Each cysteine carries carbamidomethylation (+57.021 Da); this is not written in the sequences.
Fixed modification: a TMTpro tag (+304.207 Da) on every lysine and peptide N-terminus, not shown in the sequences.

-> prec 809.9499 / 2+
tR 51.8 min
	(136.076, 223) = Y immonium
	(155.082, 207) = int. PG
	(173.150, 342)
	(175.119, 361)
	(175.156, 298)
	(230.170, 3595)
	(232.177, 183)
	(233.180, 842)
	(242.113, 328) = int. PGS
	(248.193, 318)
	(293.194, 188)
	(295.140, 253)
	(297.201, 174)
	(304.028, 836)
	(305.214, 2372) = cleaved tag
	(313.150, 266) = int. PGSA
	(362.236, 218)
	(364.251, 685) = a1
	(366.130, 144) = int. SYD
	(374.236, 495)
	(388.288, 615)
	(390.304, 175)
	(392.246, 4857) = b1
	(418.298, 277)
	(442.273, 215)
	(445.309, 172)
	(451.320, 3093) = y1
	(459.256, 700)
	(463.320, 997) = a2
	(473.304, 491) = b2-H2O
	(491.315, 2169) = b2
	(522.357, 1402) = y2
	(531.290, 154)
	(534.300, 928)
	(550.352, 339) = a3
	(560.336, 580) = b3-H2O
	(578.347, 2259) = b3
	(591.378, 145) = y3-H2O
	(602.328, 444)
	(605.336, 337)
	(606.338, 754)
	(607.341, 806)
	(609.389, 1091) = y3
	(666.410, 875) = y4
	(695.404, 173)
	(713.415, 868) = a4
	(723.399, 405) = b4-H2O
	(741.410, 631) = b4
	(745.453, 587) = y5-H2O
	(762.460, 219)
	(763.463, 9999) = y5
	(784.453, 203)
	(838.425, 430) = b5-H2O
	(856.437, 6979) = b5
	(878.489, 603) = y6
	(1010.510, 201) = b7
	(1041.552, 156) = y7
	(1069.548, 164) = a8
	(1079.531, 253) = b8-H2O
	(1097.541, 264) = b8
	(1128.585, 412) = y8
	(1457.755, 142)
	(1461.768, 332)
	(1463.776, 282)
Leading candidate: SVSYDPGSAK [99%]
Modifications: only the fixed ones
Precursor mass error: -0.4 ppm
Intensity explained: 75%
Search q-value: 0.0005
Protein match: Carbonic anhydrase 3 (Ca3, P14141)
Taxon: Rattus norvegicus

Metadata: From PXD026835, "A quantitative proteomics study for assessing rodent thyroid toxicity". The sample under study is from Rattus norvegicus. The digesting enzyme was trypsin. Fragment spectra were generated by HCD and measured on Q Exactive HF.